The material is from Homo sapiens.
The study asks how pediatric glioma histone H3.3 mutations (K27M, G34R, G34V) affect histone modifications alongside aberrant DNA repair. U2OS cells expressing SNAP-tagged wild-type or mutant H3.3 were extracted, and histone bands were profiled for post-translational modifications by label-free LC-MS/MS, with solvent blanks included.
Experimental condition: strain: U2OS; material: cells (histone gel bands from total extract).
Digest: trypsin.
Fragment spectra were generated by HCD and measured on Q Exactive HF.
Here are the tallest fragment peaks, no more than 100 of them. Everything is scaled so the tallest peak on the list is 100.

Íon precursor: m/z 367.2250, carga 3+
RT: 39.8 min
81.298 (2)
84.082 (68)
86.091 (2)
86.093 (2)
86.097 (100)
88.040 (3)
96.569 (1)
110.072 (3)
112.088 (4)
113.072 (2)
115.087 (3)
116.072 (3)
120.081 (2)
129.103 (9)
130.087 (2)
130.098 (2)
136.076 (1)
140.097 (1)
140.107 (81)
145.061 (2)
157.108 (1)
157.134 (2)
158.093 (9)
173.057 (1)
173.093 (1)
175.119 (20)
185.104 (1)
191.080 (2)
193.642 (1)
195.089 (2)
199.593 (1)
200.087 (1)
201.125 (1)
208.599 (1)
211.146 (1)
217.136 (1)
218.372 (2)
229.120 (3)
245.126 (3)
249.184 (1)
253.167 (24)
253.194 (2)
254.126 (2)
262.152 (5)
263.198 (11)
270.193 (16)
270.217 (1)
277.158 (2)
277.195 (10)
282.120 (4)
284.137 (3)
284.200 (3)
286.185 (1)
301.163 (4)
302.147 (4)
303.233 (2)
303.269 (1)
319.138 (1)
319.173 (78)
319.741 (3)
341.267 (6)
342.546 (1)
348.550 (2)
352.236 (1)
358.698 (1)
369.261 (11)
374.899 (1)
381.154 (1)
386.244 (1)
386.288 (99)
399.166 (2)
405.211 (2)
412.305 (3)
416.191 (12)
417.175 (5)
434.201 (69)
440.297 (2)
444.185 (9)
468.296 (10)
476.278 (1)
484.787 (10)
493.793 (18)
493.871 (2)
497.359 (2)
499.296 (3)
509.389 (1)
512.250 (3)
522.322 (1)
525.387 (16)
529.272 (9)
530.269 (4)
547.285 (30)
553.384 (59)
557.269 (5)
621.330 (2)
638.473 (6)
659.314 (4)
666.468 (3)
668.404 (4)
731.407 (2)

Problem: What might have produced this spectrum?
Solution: IRVK[Propionyl]LDGSR
Confidence: 90%

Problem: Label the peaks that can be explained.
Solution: imm L/I (86.097), imm D (88.040), imm R-NH3 (112.088), int. GS (145.061), y1-H2O (157.108), y1-NH3 (158.093), int. DG (173.057), y1 (175.119), int. LD-CO (201.125), y4-H2O(2+) (208.599), int. LD (229.120), y2-NH3 (245.126), b2-NH3 (253.167), y2 (262.152), b2 (270.193), b4(2+) (277.195), int. VK[Propionyl] (284.200), y3-H2O (301.163), y3-NH3 (302.147), y3 (319.173), a3 (341.267), b3-NH3 (352.236), b3 (369.261), y4-H2O (416.191), y4-NH3 (417.175), y4 (434.201), int. RVK[Propionyl] (440.297), y8-H2O(2+) (484.787), y8(2+) (493.793), a4 (525.387), y5-H2O (529.272), y5 (547.285), b4 (553.384), a5 (638.473), b5 (666.468), y6 (731.407)

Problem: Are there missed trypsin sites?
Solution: n = 1; after R2.

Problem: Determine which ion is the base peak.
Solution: Assignment for m/z 86.097: imm L/I, i.e. the immonium ion of leucine or isoleucine.

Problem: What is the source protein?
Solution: Small ribosomal subunit protein eS7 (RPS7, P62081), residues 144 to 152.